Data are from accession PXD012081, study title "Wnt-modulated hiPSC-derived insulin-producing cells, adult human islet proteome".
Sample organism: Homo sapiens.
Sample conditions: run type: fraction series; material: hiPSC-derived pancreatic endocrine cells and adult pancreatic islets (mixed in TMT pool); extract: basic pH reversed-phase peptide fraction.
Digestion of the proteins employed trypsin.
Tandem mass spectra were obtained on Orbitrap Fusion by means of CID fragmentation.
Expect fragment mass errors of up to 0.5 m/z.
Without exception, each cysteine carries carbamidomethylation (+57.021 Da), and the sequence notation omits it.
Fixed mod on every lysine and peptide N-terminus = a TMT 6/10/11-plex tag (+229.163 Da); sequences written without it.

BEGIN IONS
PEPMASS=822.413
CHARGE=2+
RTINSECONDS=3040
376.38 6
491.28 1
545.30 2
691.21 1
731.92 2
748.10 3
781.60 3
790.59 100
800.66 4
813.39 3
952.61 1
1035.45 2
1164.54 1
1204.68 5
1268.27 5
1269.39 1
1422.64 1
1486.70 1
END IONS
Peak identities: 376.38 -> y1, 491.28 -> y2, 545.30 -> b2, 1268.27 -> b8, 813.39 -> p-H2O²⁺, 1269.39 -> b8 isotope
Peptide call: WEM(ox)CTSIDK [0.90]
Modifications: oxidation on M3 | Share of listed intensity explained: 13% | Cleavages seen: 3 of 8 | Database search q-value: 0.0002 | Protein: Tissue alpha-L-fucosidase (FUCA1, P04066) | Protein's organism: Homo sapiens | Order not shown by the fragments: W1-E2, M3-I7